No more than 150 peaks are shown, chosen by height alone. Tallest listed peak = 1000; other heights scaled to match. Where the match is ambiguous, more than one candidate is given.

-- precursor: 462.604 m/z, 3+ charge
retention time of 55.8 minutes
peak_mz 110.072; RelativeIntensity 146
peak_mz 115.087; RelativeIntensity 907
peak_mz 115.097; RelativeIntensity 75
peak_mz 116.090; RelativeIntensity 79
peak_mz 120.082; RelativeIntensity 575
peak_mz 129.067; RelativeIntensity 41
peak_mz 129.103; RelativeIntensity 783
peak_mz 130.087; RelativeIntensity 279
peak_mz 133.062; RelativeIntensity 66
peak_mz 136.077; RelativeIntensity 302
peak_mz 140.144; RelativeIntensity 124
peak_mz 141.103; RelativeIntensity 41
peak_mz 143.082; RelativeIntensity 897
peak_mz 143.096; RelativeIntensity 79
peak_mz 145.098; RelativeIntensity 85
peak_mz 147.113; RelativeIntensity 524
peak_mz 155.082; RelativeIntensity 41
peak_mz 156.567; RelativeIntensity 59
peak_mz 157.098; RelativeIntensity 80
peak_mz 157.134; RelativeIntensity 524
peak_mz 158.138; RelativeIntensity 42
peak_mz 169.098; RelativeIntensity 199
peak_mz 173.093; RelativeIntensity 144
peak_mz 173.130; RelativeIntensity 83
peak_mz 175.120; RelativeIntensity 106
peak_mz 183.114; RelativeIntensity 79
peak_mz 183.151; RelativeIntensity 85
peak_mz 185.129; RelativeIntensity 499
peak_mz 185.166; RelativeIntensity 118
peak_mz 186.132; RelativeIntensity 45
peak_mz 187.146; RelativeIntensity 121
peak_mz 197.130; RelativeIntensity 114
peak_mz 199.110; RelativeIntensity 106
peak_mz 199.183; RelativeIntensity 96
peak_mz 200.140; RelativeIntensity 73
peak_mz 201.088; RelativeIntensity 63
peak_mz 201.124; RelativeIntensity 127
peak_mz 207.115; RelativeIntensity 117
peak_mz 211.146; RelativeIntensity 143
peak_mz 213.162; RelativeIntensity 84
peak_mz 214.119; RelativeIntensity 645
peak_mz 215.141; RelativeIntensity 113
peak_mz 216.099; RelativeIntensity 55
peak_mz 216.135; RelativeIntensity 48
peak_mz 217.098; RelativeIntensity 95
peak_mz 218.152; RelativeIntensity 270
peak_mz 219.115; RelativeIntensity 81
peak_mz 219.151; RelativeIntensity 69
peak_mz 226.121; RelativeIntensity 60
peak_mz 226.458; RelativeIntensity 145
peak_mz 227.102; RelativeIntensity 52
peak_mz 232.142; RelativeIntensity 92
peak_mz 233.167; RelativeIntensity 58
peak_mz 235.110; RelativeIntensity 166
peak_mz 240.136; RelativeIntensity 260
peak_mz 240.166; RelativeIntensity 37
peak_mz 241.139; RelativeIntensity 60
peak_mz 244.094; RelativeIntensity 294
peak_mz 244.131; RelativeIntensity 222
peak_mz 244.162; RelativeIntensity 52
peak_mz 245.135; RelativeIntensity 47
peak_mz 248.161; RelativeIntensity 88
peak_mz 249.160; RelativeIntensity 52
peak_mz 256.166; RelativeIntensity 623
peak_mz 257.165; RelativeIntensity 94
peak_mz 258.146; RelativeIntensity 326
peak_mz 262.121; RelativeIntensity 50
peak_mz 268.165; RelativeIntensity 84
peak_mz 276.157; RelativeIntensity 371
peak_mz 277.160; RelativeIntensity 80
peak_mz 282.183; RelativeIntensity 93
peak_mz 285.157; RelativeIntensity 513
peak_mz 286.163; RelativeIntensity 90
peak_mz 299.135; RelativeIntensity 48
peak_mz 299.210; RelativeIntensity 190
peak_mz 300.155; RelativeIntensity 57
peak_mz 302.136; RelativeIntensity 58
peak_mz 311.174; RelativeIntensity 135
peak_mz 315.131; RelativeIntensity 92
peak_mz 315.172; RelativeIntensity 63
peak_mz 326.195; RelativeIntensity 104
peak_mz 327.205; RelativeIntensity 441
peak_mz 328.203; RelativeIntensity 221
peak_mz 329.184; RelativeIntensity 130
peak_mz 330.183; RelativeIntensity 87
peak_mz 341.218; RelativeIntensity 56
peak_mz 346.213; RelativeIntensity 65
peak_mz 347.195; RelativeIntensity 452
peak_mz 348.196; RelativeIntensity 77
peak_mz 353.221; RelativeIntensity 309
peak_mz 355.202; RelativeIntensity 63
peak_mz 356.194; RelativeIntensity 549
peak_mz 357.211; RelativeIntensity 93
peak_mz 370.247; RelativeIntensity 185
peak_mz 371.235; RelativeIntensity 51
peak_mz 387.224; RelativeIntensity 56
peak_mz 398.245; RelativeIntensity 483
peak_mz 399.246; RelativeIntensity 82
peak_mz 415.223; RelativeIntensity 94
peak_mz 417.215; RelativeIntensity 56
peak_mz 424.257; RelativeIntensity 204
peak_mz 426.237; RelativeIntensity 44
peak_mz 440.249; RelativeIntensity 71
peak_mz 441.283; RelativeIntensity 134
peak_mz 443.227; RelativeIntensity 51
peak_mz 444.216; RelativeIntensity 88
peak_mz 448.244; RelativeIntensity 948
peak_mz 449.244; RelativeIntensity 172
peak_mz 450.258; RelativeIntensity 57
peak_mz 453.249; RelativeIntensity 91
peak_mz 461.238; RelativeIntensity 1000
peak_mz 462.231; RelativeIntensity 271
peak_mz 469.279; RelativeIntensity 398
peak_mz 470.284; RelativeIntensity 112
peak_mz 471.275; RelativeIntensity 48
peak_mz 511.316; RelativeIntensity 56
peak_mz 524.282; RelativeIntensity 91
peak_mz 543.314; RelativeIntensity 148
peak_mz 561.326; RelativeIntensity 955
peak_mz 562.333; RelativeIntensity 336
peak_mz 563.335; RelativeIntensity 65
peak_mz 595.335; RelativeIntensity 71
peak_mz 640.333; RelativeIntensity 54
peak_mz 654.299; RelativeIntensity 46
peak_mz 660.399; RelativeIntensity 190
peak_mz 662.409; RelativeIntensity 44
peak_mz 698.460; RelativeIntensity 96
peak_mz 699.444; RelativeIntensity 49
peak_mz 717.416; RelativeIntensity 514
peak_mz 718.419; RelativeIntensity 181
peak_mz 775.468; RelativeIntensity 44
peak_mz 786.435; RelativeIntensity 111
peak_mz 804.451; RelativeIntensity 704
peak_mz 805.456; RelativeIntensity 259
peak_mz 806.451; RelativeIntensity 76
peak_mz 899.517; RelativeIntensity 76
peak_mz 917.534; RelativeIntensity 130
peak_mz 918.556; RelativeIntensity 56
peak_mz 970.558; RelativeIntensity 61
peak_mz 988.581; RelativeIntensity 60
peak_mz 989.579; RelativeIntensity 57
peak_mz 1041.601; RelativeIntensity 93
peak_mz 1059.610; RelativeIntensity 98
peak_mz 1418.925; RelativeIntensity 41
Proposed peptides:
* AAAIAALSGVLTAEK: high
Modifications: none
Cleavages seen: 13 of 14
Precursor neutral mass: 1384.790 Da
Order not fixed by the main ion series: none
What each peak is: [(147.11, "y1"), (276.16, "y2"), (347.20, "y3"), (448.24, "y4"), (561.33, "y5"), (660.40, "y6"), (717.42, "y7"), (804.45, "y8"), (917.53, "y9"), (988.58, "y10"), (1059.61, "y11"), (143.08, "b2"), (214.12, "b3"), (327.21, "b4"), (398.25, "b5"), (469.28, "b6"), (129.10, "y1-H2O"), (130.09, "y1-NH3"), (258.15, "y2-H2O"), (329.18, "y3-H2O"), (543.31, "y5-H2O"), (786.44, "y8-H2O"), (899.52, "y9-H2O"), (970.56, "y10-H2O"), (1041.60, "y11-H2O"), (115.09, "a2"), (299.21, "a4"), (370.25, "a5"), (441.28, "a6"), (145.10, "internal-TA-CO"), (155.08, "internal-TA-H2O"), (157.10, "internal-GV"), (157.13, "internal-AI-CO"), (173.09, "internal-TA"), (173.13, "internal-LS-CO"), (183.11, "internal-LS-H2O"), (185.13, "internal-AI"), (185.17, "internal-VL-CO"), (187.15, "internal-LT-CO"), (197.13, "internal-LT-H2O"), (201.09, "internal-AE"), (201.12, "internal-LS"), (213.16, "internal-VL"), (215.14, "internal-LT"), (226.12, "internal-SGV-H2O"), (244.13, "internal-SGV"), (256.17, "internal-AAI"), (302.14, "internal-TAE"), (415.22, "internal-LTAE"), (116.09, "a2 13C"), (158.14, "internal-AI-CO 13C"), (186.13, "internal-AI 13C"), (245.14, "internal-SGV 13C"), (277.16, "y2 13C"), (348.20, "y3 13C"), (399.25, "b5 13C"), (449.24, "y4 13C"), (470.28, "b6 13C"), (562.33, "y5 13C"), (563.34, "y5 13C2"), (718.42, "y7 13C"), (805.46, "y8 13C"), (989.58, "y10 13C")]

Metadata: Digested with trypsin. Fragmented by HCD.